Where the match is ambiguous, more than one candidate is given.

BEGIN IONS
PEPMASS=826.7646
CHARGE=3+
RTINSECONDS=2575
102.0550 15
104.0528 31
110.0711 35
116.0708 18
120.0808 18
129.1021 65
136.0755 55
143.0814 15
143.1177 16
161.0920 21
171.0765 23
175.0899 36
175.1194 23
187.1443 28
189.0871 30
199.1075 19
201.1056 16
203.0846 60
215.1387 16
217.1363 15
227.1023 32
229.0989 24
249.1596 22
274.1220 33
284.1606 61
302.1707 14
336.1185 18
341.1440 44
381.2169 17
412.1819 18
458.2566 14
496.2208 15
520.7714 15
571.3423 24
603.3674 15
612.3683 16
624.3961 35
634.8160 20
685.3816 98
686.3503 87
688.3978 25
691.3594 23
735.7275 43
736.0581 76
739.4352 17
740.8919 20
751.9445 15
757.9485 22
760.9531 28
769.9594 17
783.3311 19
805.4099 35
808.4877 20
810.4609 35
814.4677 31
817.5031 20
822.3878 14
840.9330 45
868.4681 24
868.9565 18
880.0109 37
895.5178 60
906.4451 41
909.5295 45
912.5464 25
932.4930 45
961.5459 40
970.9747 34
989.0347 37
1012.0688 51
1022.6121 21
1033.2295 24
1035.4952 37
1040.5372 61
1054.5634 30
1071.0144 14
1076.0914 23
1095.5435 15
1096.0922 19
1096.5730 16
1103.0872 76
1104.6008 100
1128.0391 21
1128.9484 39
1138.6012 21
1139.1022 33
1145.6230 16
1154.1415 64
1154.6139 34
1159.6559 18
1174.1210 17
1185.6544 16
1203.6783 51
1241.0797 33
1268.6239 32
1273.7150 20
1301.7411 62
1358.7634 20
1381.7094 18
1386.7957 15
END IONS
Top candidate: MAAPMIQMARPTIEELWKAYK, 90%
Calculated mass: 2477.2633 Da | From protein: Uncharacterized protein (Amuc_0513, B2UNY1) | Organism: Akkermansia muciniphila | Order taken from the database: M8-E15, L16-K18, A19-K21
Assignments: 102.06 is immonium E, 104.05 is immonium M, 129.10 is y1-H2O, 136.08 is immonium Y, 175.09 is a2, 203.08 is b2, 274.12 is b3, 381.22 is y3, 735.73 is y18^3, 736.06 is y18^3 13C, 808.49 is y6, 868.47 is y14^2, 932.49 is y15^2, 989.03 is y16^2, 1040.54 is b18-H2O^2, 1054.56 is y17^2, 1103.09 is y18^2, 1138.60 is y19^2, 1139.10 is y19^2 13C, 1174.12 is y20^2
Probable second peptide in the scan: STLYDGLTGEPFHNPVVVGQTYMLKLNHLVADKIHAR (5+, m/z 827.64): 175.12 is y1, 189.09 is b2, 302.17 is b3, 624.40 is y5, 810.46 is y7, 909.53 is y8, 1022.61 is y9, 1273.72 is y11, 1386.80 is y12

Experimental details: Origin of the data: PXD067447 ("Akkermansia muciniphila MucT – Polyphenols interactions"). Organism(s): Akkermansia muciniphila ATCC BAA-835. Conditions of this sample: strain: MucT (ATCC BAA-835); material: cells; medium: basal medium; treatment: vehicle control; time: 21 h. Digestion protease: trypsin. Spectra were recorded on Orbitrap Exploris 480 using HCD fragmentation.